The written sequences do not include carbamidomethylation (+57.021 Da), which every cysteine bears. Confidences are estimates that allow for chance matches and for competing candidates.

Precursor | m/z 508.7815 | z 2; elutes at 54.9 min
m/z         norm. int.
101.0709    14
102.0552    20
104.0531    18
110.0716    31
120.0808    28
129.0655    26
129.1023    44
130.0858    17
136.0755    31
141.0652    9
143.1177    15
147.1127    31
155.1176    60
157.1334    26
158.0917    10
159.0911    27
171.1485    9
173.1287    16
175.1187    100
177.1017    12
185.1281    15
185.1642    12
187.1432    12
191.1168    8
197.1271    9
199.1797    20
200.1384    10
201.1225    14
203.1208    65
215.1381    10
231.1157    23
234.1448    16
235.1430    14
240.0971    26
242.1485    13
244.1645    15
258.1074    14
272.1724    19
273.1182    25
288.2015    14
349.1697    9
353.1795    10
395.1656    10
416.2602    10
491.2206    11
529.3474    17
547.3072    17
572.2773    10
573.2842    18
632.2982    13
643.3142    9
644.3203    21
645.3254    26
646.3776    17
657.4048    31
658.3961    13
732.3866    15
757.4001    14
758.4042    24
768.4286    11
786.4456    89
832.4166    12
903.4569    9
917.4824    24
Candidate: VMEQLQLR
Reliability: firm, 99%
PTMs: none
Precursor error: -0.0 ppm
Matched intensity: 33%
Cleavages seen: 7 of 7
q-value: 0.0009
Neutral mass: 1015.548 Da
Residues whose order the peaks leave open: none
Fragment ions:
mz,ion
101.0709,immonium Q
102.0552,immonium E
104.0531,immonium M
158.0917,y(1)-NH3
175.1187,y(1)
203.1208,a(2)
231.1157,b(2)
288.2015,y(2)
416.2602,y(3)
529.3474,y(4)
657.4048,y(5)
768.4286,y(6)-H2O
786.4456,y(6)
917.4824,y(7)

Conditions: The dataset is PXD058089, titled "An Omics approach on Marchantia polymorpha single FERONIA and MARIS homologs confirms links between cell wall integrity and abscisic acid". The sample was sourced from Marchantia polymorpha. Sample conditions: run type: fraction series; material: thallus with rhizoids; pooled conditions: Tak-1, Tak-2, Mpfer-1, Mpmri-1; extract: strong cation exchange fractionation; fraction: SCX fraction 7. The digest was prepared with trypsin. Spectra were acquired by HCD fragmentation; the instrument was Q Exactive Plus.